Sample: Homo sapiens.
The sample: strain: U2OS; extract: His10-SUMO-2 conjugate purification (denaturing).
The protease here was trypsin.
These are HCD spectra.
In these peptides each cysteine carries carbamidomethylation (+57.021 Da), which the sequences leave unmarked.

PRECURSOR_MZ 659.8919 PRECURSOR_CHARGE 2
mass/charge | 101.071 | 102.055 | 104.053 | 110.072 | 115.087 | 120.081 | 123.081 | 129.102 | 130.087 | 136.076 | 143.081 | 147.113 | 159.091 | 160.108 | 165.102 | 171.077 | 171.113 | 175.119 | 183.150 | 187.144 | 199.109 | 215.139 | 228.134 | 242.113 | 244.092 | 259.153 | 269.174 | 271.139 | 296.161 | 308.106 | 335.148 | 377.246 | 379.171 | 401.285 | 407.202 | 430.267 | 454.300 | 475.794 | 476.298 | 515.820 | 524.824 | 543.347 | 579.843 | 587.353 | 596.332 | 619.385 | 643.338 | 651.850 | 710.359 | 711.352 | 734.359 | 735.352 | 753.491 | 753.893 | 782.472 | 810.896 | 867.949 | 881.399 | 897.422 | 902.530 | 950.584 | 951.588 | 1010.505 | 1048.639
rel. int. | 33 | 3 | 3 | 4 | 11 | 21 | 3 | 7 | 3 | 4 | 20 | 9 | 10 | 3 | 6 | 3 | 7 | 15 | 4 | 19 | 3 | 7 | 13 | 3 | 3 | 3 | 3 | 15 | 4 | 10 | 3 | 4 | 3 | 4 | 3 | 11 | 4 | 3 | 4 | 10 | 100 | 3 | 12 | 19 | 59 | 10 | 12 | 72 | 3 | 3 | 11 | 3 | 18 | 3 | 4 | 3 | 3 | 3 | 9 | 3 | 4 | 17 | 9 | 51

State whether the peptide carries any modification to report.
Yes, as follows: carbamylation on the N-terminus.

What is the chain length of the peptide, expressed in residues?
Peptide length = 12 residues.

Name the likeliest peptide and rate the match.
{"(+43.01)-VQPPTPLLPSVK": 0.99}

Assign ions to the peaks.
147.113: y1 +K
430.267: y4 +PSV
543.347: y5 +L
753.491: y7 +PL
377.246: y7^2
951.588: y9 +PT
476.298: y9^2
1048.639: y10 +P
524.824: y10^2
143.081: b1 +(+43.01)-V
271.139: b2 +Q
129.102: y1-H2O
130.087: y1-NH3
515.820: y10-H2O^2
579.843: y11-H2O^2
115.087: a1
296.161: int PPT
619.385: int PPTPLL
101.071: imm. Q

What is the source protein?
Bromodomain-containing protein 4 (BRD4, O60885), residues 938 to 949.

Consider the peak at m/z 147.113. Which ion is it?
m/z 147.113 is y1: the last residue (K), charge 1+.

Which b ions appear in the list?
b1 and b2.